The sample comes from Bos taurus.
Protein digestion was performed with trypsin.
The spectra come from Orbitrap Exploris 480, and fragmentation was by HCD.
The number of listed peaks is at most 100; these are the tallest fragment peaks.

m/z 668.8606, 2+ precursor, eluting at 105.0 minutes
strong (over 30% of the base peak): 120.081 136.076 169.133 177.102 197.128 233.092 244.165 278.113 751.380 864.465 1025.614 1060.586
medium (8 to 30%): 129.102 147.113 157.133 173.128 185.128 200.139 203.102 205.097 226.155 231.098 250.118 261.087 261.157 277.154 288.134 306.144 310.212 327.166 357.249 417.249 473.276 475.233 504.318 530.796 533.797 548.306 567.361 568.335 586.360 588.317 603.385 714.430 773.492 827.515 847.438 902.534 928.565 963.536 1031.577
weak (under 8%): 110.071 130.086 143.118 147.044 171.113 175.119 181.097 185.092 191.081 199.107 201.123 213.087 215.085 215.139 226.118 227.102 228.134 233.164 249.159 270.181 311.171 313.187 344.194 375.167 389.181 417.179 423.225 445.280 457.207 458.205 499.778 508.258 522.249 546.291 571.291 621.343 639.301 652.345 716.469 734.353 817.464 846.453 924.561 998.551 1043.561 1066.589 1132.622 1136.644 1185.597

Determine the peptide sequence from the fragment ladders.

A neutral mass of 1335.707 Da follows from the precursor at m/z 668.8606 with charge 2+.

y ladder, starting at 19.018 for water plus a proton, read from the C-terminus:
y1 147.113: +128.095 = K
y2 244.165: +97.052 = P
y3 357.249: +113.084 = L/I
y4 504.318: +147.069 = F
y5 603.385: +99.067 = V
y6 716.469: +113.084 = L/I
y7 773.492: +57.023 = G
y8 902.534: +129.042 = E
y9 1031.577: +129.043 = E
y10 1132.622: +101.045 = T
Final y -> MH+: 204.09 = possibly F + G (order not shown)

Reading from the N-terminal end, the b series starts at a proton (1.007):
b2 205.097: +204.090 = possibly F + G (order not shown)
b3 306.144: +101.047 = T

Sequence with mass gaps: [gap 204.090]TEEGLVFLPK. Leu and Ile weigh the same, so both are written L.

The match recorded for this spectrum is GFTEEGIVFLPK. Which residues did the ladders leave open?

GF accounts for the 204.090 gap (calc. 204.090).
Peptide mass: 1335.707 Da (calculated).

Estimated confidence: 0.99
Peak labels: 244.165 is y2+, 177.102 is a2+, 120.081 is Imm-F, 205.097 is b2+, 902.534 is y8+, 129.102 is y1-H2O+, 773.492 is y7+, 288.134 is b3-H2O+, 147.113 is y1+, 603.385 is y5+, 357.249 is y3+, 1031.577 is y9+, 504.318 is y4+, 306.144 is b3+, 226.155 is y2-H2O+, 586.360 is y5-NH3+, 417.249 is internal-GIVF, 270.181 is internal-GIV, 1132.622 is y10+, 130.086 is y1-NH3+, 417.179 is b4-H2O+, 716.469 is y6+